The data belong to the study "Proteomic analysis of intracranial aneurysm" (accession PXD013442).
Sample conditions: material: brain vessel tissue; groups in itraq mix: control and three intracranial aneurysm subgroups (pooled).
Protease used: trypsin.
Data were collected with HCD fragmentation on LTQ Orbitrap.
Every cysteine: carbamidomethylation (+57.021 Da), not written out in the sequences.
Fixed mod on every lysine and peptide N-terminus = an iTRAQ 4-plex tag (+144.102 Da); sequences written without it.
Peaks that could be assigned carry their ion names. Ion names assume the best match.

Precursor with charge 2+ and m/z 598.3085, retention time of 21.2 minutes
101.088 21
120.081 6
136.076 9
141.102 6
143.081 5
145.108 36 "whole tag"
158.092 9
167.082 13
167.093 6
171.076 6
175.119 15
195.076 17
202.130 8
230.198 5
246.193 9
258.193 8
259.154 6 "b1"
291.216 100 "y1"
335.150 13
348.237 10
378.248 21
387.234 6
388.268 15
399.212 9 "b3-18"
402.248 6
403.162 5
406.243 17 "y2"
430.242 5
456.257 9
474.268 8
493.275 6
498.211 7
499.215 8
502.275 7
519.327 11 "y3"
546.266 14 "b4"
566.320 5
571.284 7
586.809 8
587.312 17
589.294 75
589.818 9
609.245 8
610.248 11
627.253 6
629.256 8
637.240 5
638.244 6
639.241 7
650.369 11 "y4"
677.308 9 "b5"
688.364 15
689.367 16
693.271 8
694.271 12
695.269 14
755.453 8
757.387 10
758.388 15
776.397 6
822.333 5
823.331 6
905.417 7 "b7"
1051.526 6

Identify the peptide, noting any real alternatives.
#1 NASEMIDK 90%